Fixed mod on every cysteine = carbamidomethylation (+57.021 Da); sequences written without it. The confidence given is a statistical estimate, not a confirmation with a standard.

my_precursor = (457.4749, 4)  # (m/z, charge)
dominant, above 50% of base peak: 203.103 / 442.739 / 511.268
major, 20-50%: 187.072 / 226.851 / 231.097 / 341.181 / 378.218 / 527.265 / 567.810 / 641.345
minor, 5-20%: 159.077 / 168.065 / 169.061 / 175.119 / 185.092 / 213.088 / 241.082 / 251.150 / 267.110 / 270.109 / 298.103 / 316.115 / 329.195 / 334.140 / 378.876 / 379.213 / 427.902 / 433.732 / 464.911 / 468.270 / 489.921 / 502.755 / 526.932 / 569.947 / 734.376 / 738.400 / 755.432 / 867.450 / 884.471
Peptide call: TEEGEFLHEGGGVRGPR
How sure: 0.99
PTMs: none | Elemental formula: C77H119N25O27 | Cleavages seen: 9 of 16 | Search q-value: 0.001 | Observed mass: 1825.870 Da | Specificity: one end was not made by the enzyme | Residues the ladder does not order: T1-E2, G4-E5, G10-R14, G15-P16
Explained peaks:
y1	175.119
y3	329.195
y8	755.432
y8^2	378.218
y9	884.471
y9^2	442.739
y10^2	511.268
y10^3	341.181
y11^2	567.810
y11^3	378.876
y12^2	641.345
y12^3	427.902
y14^2	734.376
y14^3	489.921
b2	231.097
y4-NH3	468.270
y8-NH3	738.400
y9-NH3	867.450
y9-H2O^2	433.732
y10-NH3^2	502.755
b2-H2O	213.088
a2	203.103
EG-CO internal	159.077
EG-H2O internal	169.061
EG internal	187.072
LH internal	251.150
HE internal	267.110
EEG-H2O internal	298.103
EEG internal	316.115
GEF internal	334.140
EFLH internal	527.265
y11^3 iso1	379.213

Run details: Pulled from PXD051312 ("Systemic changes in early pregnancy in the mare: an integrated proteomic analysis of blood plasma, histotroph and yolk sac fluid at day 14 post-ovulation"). The material is from Equus caballus. Experimental condition: health: non-pregnant; time: day 14 post-ovulation. The peptides come from proteins digested with trypsin. Fragmented using HCD.